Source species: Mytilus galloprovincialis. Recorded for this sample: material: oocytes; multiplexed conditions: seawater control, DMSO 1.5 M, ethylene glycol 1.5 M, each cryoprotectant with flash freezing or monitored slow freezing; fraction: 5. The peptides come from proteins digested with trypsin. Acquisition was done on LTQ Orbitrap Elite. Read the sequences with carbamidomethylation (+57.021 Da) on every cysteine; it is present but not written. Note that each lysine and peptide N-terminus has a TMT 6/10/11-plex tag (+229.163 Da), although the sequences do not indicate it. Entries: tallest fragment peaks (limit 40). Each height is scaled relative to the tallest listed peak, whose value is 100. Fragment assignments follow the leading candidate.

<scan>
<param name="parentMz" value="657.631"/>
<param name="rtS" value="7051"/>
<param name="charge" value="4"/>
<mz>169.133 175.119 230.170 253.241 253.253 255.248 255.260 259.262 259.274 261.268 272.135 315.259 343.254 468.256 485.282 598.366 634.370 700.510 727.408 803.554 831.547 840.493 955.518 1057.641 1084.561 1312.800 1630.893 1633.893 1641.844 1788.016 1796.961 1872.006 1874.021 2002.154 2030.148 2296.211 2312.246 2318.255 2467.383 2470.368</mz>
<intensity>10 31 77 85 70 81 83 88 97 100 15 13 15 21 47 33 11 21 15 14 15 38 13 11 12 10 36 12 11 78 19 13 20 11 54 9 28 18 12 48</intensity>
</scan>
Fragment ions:
* 175.119 = y1 +R
* 485.282 = y4 +PVN
* 598.366 = y5 +L
* 727.408 = y6 +E
* 840.493 = y7 +L
* 955.518 = y8 +D
* 1084.561 = y9 +E
* 1796.961 = y13
* 343.254 = b1 +L
* 700.510 = b2 +K
* 831.547 = b3 +M
* 1057.641 = b5 +PE
* 1788.016 = b9
* 634.370 = b10^3 +L
* 2030.148 = b11 +E
* 272.135 = y2-17
* 468.256 = y4-17
* 315.259 = a1
* 803.554 = a3
* 2002.154 = a11
* 230.170 = cleaved tag
Peptide call: LKMPEKEEDLELPVNR [very strong]
Modified residues: only the fixed ones
Formula: C108[13C]12H202N25[15N]3O34S
Bond coverage: 11 of 15
From protein: Large ribosomal subunit protein uL16m (MGAL_10B023584, A0A8B6FBJ4)
Position in protein: 31-46
Protein's organism: Mytilus galloprovincialis
Measured neutral mass: 2626.495 Da
Residues whose order the peaks leave open: P4-E5, K6-E7, P13-N15